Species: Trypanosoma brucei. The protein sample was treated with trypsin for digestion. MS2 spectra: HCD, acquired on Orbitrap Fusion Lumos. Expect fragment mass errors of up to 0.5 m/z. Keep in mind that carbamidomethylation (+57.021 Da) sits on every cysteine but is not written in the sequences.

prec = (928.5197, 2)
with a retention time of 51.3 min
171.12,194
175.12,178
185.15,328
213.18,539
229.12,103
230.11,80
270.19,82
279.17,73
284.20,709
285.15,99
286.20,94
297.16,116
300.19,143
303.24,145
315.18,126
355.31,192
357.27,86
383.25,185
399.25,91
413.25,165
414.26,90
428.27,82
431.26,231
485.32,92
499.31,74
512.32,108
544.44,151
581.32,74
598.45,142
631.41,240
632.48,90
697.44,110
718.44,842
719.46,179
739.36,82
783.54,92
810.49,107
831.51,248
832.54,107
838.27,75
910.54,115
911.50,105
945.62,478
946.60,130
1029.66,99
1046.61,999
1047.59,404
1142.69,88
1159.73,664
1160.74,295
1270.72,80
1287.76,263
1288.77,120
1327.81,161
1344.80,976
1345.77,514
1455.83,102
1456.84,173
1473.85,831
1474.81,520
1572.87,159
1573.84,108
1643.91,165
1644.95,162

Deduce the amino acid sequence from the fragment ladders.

Precursor at m/z 928.5197 and 2+, hence neutral mass 1855.025 Da.

y ladder (C-terminus first), start = water + proton (19.018):
y1 175.12: +156.10 = R
y2 303.24: +128.12 = K/Q
y3 431.26: +128.02 = K/Q
y4 544.44: +113.18 = L/I
y5 631.41: +86.97 = S
y6 718.44: +87.03 = S
y7 831.51: +113.07 = L/I
y8 945.62: +114.11 = N
y9 1046.61: +100.99 = T
y10 1159.73: +113.12 = L/I
y11 1287.76: +128.03 = K/Q
y12 1344.80: +57.04 = G
y13 1473.85: +129.05 = E
y14 1572.87: +99.02 = V
y15 1643.91: +71.04 = A
Remaining mass between the last y ion and MH+: 212.12 = maybe D + P, or L/I + V; order not shown

b series, read from the N-terminus, beginning at a proton (1.007):
b2 213.18: +212.17 = maybe D + P, or L/I + V; order not shown
b3 284.20: +71.02 = A
b4 383.25: +99.05 = V
b5 512.32: +129.07 = E
b7 697.44: +185.12 = maybe A + N, or G + K/Q; order not shown
b8 810.49: +113.05 = L/I

Sequence with mass gaps: <212.17>AVEG(K/Q)LTNLSSL(K/Q)(K/Q)R. I and L are not distinguished.

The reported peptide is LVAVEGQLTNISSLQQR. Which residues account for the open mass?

Gap 212.17 -> LV (212.152)
The whole peptide comes to 1855.016 Da, against 1855.025 measured.

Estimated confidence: 0.99
Ions assigned: y1 at 175.12 | a2 at 185.15 | b2 at 213.18 | b3 at 284.20 | y2 at 303.24 | a4 at 355.31 | b4 at 383.25 | y3-H2O at 413.25 | y3 at 431.26 | b5 at 512.32 | y4 at 544.44 | y5 at 631.41 | y5 13C at 632.48 | b7 at 697.44 | y6 at 718.44 | y6 13C at 719.46 | b8 at 810.49 | y7 at 831.51 | y7 13C at 832.54 | y8 at 945.62 | y8 13C at 946.60 | y9-NH3 at 1029.66 | y9 at 1046.61 | y9 13C at 1047.59 | y10-NH3 at 1142.69 | y10 at 1159.73 | y10 13C at 1160.74 | y11-NH3 at 1270.72 | y11 at 1287.76 | y11 13C at 1288.77 | y12-NH3 at 1327.81 | y12 at 1344.80 | y12 13C at 1345.77 | y13-H2O at 1455.83 | y13-NH3 at 1456.84 | y13 at 1473.85 | y13 13C at 1474.81 | y14 at 1572.87 | y14 13C at 1573.84 | y15 at 1643.91 | y15 13C at 1644.95